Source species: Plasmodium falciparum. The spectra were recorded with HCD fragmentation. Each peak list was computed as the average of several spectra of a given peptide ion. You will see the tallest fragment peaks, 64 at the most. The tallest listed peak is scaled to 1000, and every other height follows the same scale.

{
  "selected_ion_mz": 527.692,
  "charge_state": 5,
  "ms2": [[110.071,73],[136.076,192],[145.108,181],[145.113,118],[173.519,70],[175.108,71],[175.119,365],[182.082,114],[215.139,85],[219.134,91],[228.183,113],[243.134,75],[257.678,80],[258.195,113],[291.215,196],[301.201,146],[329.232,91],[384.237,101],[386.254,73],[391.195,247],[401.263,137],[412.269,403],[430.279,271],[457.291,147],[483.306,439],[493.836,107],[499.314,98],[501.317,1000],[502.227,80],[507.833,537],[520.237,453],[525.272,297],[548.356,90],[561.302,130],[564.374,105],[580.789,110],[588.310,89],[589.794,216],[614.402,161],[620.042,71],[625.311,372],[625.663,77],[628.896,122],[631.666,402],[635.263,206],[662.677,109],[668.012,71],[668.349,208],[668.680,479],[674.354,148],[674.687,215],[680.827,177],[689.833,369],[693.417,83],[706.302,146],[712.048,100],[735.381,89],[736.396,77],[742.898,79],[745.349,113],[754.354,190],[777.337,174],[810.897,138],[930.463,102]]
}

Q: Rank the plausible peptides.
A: [iTRAQ4plex]-LATALQK[iTRAQ4plex]LEEAEK[iTRAQ4plex]AADESER
Confidence: firm
Runners-up: none in contention

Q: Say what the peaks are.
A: {"whole tag": 145.11, "y1": 175.12, "int. LE-CO": 215.14, "int. LE": 243.13, "b1": 258.20, "b2": 329.23, "y3": 391.20, "int. QK[iTRAQ4plex]": 401.26, "b3-H2O": 412.27, "b3": 430.28, "b4-H2O": 483.31, "b7-NH3++": 499.31, "b4": 501.32, "y4-H2O": 502.23, "b7++": 507.83, "y4": 520.24, "y8++": 525.27, "b8++": 564.37, "y9-H2O++": 580.79, "y9++": 589.79, "b5": 614.40, "b13+++": 620.04, "y10++": 625.31, "b9++": 628.90, "y14+++": 631.67, "y5": 635.26, "y15+++": 674.35, "y15+++ isotope": 674.69, "y11-H2O++": 680.83, "y11++": 689.83, "b10++": 693.42, "y6": 706.30, "y16+++": 712.05, "y12-H2O++": 745.35, "y12++": 754.35, "y7": 777.34, "y13++": 810.90}